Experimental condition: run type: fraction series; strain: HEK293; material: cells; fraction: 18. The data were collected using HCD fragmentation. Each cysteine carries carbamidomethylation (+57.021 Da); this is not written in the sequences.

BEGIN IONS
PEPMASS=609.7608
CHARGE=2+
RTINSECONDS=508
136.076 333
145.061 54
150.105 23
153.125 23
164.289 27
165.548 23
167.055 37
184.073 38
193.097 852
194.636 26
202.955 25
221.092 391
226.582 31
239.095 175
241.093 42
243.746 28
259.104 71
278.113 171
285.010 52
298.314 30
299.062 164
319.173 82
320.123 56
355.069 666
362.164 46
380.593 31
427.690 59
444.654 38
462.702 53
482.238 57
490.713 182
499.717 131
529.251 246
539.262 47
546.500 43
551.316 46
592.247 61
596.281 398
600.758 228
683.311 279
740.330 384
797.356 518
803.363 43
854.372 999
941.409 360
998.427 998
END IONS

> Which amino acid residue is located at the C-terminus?
Residue: arginine (R).

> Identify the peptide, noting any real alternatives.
{"GYGSGGGSGGYGSR": 0.99}

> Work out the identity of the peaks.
[(319.173, "y_3"), (482.238, "y_4"), (539.262, "y_5"), (596.281, "y_6"), (683.311, "y_7"), (740.330, "y_8"), (797.356, "y_9"), (854.372, "y_10"), (427.690, "y_10^2"), (941.409, "y_11"), (998.427, "y_12"), (499.717, "y_12^2"), (221.092, "b_2"), (278.113, "b_3"), (490.713, "y_12-H2O^2"), (193.097, "a_2"), (600.758, "precursor-H2O^2"), (145.061, "internal-GS"), (259.104, "internal-GSGG"), (136.076, "imm Y")]

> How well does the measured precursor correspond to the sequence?
We calculate m/z 609.7603, so the error is +0.8 ppm.

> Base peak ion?
Ion: y_10. m/z: 854.372. Corresponds to the last 10 residues (GGGSGGYGSR), charge 1+.

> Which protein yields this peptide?
Heterogeneous nuclear ribonucleoprotein A3 (HNRNPA3, P51991), residues 363 to 376.

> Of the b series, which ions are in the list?
b2 and b3.